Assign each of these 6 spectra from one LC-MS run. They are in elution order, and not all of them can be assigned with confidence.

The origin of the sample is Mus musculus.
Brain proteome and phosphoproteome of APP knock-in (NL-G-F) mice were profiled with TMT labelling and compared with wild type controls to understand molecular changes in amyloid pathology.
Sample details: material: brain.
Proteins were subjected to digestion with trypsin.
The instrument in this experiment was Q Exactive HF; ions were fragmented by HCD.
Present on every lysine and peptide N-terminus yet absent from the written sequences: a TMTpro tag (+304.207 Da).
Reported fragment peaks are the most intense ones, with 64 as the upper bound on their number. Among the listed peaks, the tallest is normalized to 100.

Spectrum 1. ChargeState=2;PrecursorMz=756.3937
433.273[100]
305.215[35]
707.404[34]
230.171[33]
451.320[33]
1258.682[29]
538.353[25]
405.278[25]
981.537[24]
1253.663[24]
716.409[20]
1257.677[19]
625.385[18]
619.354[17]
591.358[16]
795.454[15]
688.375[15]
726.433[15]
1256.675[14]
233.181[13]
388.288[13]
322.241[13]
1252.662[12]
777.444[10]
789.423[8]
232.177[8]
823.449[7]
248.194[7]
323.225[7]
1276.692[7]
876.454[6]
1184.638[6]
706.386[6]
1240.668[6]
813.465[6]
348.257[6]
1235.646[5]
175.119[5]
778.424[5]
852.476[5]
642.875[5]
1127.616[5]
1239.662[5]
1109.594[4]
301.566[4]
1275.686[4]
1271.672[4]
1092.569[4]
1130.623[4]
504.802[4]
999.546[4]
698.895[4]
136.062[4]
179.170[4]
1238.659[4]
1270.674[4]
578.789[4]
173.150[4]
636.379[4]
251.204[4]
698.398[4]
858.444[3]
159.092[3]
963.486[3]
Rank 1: QWS[+79.9663]TSSK
Confidence: likely
Alternative assignments: QWST[+79.9663]SSK [unlikely]
Species: Mus musculus
Measured neutral mass: 1510.773 Da
Assignments for the first candidate:
  159.092 imm. W
  305.215 cleaved tag
  405.278 a1
  433.273 b1
  451.320 y1
  538.353 y2
  591.358 a2
  619.354 b2
  625.385 y3
  688.375 b3-H3PO4
  707.404 precursor-H3PO4²⁺
  726.433 y4
  789.423 b4-H3PO4
  795.454 y5-H3PO4
  876.454 b5-H3PO4
  963.486 b6-H3PO4
  981.537 y6-H3PO4

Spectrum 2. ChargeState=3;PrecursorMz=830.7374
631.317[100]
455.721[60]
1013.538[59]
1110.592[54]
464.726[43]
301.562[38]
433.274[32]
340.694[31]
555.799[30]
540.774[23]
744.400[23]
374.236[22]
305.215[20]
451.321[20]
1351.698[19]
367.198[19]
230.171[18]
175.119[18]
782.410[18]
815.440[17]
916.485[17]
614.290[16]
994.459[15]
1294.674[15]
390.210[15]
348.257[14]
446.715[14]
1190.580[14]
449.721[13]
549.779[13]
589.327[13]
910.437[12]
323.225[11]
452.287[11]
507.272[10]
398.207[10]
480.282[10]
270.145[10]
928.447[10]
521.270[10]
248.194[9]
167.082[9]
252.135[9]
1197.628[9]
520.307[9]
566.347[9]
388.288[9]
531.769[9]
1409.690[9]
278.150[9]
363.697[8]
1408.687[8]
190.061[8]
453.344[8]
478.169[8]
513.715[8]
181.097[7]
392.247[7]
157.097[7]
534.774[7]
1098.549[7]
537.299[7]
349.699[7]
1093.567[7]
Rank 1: QSS[+79.9663]HSDLGPSPPTALPSSANR
Confidence: probable
Monoisotopic mass: 2489.1872 Da
Matched intensity: 55%
Species: Mus musculus
Measured neutral mass: 2489.190 Da
Assignments:
  175.119 y1
  252.135 internal-PTA-H2O
  270.145 internal-PTA
  305.215 cleaved tag
  363.697 b4-H3PO4²⁺
  367.198 internal-PPTA
  433.274 b1
  464.726 b6-H3PO4²⁺
  480.282 internal-PPTAL
  507.272 y10²⁺
  513.715 b6²⁺
  520.307 b2
  521.270 b7-H3PO4²⁺
  549.779 b8-H3PO4²⁺
  555.799 y11²⁺
  589.327 b3-H3PO4
  614.290 y6-NH3
  631.317 y6
  744.400 y7
  815.440 y8
  916.485 y9
  928.447 b6-H3PO4
  1013.538 y10
  1093.567 y11-NH3
  1098.549 b8-H3PO4
  1110.592 y11
  1197.628 y12
  1294.674 y13
  1351.698 y14

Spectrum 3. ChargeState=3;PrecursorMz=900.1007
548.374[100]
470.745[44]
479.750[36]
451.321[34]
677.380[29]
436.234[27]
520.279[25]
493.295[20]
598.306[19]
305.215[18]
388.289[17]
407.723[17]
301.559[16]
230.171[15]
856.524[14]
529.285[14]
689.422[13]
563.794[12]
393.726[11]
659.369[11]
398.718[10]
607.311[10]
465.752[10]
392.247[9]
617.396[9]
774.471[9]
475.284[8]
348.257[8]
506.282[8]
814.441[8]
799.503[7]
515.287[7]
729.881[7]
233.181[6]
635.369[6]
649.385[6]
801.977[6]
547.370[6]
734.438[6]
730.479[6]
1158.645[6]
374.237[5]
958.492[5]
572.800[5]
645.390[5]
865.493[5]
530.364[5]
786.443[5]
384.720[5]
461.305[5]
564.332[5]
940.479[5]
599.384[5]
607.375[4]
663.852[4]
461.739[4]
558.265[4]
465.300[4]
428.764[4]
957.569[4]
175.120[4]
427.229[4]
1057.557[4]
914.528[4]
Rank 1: STPSHGSVS[+79.9663]SLNSTGSLS[+79.9663]PK
Confidence: possible
Alternative assignments: STPSHGSVSS[+79.9663]LNSTGSLS[+79.9663]PK [unlikely]; STPSHGSVSSLNSTGS[+79.9663]LS[+79.9663]PK [unlikely]
Measured neutral mass: 2697.280 Da
Assignments for the first candidate:
  305.215 cleaved tag
  392.247 b1
  398.718 b5-H2O²⁺
  407.723 b5²⁺
  427.229 b6-H2O²⁺
  436.234 b6²⁺
  451.321 y1
  465.300 a2
  470.745 b7-H2O²⁺
  475.284 b2-H2O
  479.750 b7²⁺
  493.295 b2
  520.279 b8-H2O²⁺
  529.285 b8²⁺
  530.364 y2-H2O
  548.374 y2
  563.794 b9-H3PO4²⁺
  607.311 b10-H3PO4²⁺
  617.396 y3-H3PO4
  649.385 a4
  659.369 b4-H2O
  663.852 b11-H3PO4²⁺
  677.380 b4
  730.479 y4-H3PO4
  786.443 a5
  814.441 b5
  940.479 b7-H2O
  958.492 b7
  1057.557 b8

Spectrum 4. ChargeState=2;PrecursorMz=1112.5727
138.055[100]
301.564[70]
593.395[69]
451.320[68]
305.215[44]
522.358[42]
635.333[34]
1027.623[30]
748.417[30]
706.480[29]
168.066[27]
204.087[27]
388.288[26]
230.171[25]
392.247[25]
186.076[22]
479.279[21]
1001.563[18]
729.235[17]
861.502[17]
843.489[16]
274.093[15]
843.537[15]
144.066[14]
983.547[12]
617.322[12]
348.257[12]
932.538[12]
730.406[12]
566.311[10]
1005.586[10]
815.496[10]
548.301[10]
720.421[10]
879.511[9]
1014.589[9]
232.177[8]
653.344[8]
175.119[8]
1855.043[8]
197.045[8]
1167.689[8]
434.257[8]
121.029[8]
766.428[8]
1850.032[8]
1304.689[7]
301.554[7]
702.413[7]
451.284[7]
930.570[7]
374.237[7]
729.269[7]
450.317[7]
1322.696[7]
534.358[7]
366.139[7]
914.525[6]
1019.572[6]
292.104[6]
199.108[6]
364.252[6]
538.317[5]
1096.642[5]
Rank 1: SSSS[+79.9663]LLAS[+79.9663]PSHIAAK
Confidence: probable
Monoisotopic mass: 2223.1199 Da
Matched intensity: 44%
Species: Mus musculus
Measured neutral mass: 2223.131 Da
Assignments:
  305.215 cleaved tag
  364.252 a1
  392.247 b1
  451.284 a2
  451.320 y1
  479.279 b2
  522.358 y2
  538.317 a3
  548.301 b3-H2O
  566.311 b3
  593.395 y3
  635.333 b4-H3PO4
  706.480 y4
  748.417 b5-H3PO4
  843.537 y5
  861.502 b6-H3PO4
  930.570 y6
  932.538 b7-H3PO4
  1027.623 y7
  1096.642 y8-H3PO4
  1167.689 y9-H3PO4

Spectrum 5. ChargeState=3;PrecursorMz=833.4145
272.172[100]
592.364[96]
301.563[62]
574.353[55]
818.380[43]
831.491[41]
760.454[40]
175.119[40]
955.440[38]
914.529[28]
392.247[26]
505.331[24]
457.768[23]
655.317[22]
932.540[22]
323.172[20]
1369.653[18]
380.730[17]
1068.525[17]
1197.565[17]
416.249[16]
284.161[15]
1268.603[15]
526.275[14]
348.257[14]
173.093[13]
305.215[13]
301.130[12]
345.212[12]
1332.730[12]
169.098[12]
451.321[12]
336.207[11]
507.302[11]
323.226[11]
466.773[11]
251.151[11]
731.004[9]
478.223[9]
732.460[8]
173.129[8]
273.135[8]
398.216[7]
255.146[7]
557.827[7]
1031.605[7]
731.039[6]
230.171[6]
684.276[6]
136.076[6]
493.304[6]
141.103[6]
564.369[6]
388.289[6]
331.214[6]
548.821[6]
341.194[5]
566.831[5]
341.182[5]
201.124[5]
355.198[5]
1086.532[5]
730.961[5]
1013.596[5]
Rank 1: SLSPAATVTAELHYEQGS[+79.9663]PR
Confidence: confident
Monoisotopic mass: 2497.2175 Da
Matched intensity: 72%
Species: Mus musculus
Measured neutral mass: 2497.222 Da
Assignments:
  136.076 imm. Y
  141.103 internal-PA-CO
  169.098 internal-PA
  173.093 internal-AT
  173.129 internal-LS-CO
  175.119 y1
  201.124 internal-LS
  251.151 internal-LH
  255.146 y2-NH3
  272.172 y2
  273.135 internal-HY-CO
  301.130 internal-HY
  305.215 cleaved tag
  341.182 internal-PAAT
  341.194 y3-H3PO4
  392.247 b1
  398.216 y4-H3PO4
  478.223 y8-H3PO4²⁺
  505.331 b2
  526.275 y5-H3PO4
  564.369 a3
  574.353 b3-H2O
  592.364 b3
  655.317 y6-H3PO4
  732.460 a5
  760.454 b5
  818.380 y7-H3PO4
  831.491 b6
  914.529 b7-H2O
  932.540 b7
  955.440 y8-H3PO4
  1013.596 b8-H2O
  1031.605 b8
  1068.525 y9-H3PO4
  1197.565 y10-H3PO4
  1268.603 y11-H3PO4
  1332.730 b11
  1369.653 y12-H3PO4

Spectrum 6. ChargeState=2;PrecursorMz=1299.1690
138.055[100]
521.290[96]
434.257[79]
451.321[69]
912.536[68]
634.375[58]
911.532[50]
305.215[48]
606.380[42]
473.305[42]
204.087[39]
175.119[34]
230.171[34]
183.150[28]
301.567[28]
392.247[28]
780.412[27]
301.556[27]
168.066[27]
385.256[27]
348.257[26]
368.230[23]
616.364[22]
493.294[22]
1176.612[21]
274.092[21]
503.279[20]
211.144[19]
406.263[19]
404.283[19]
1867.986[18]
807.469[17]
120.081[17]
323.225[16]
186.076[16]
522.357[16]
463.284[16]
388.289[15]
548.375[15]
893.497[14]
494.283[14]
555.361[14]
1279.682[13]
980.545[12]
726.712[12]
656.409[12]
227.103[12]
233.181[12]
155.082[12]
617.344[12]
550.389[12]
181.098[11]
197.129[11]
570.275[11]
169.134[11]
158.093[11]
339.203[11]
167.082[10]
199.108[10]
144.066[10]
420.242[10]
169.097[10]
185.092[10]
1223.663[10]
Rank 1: ESLPT[+79.9663]FLEGGPSSPSATGLPLR
Confidence: possible
Alternative assignments: ESLPTFLEGGPSS[+79.9663]PSATGLPLR [possible]
Species: Mus musculus
Measured neutral mass: 2596.323 Da
Assignments for the first candidate:
  120.081 imm. F
  158.093 y1-NH3
  175.119 y1
  305.215 cleaved tag
  368.230 y3-NH3
  385.256 y3
  406.263 a1
  434.257 b1
  493.294 a2
  503.279 b2-H2O
  521.290 b2
  555.361 y5
  606.380 a3
  616.364 b3-H2O
  634.375 b3
  656.409 y6
  911.532 y9
  980.545 y10-H2O